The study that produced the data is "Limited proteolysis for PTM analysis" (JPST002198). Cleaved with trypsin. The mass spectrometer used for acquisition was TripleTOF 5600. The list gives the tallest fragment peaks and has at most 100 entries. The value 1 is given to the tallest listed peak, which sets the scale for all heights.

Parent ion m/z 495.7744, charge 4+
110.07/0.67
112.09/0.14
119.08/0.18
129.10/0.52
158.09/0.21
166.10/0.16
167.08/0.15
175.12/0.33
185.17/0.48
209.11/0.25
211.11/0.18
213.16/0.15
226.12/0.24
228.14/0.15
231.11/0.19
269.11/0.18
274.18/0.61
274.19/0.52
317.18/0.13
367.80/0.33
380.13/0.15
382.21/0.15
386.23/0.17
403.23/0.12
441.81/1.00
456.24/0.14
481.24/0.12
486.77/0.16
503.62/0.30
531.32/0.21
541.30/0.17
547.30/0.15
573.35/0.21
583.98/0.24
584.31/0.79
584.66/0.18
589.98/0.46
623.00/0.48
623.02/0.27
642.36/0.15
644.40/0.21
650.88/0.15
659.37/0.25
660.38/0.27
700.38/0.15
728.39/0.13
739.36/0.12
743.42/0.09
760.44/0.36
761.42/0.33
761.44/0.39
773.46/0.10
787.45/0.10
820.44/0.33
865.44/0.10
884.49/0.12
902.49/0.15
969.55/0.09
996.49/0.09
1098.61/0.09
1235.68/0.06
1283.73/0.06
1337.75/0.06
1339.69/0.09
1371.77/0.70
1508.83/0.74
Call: IVQMHANKREEIKEVR [99%]
Modifications: none | Calculated monoisotopic mass: 1979.0735 Da | Share of listed intensity explained: 42% | Bond coverage: 13 of 15 | From protein: Elongation factor G (fusA, P0A6N0) | Protein positions: 363-378 | Measured neutral mass: 1979.068 Da | Order not fixed by the main ion series: N7-R9
Fragment matches:
1508.83	y12
1371.77	y11
110.07	imm. H
274.18	y2
185.17	a2
623.00	y15^3+
589.98	y14^3+
175.12	y1
820.44	y13^2+
503.62	y12^3+
158.09	y1-NH3
531.32	y4
644.40	y5
269.11	internal MH
902.49	y7
213.16	b2
547.30	y13^3+
642.36	y10-NH3^2+
650.88	y10^2+
884.49	y7-H2O
403.23	y3
773.46	y6
1283.73	y10-NH3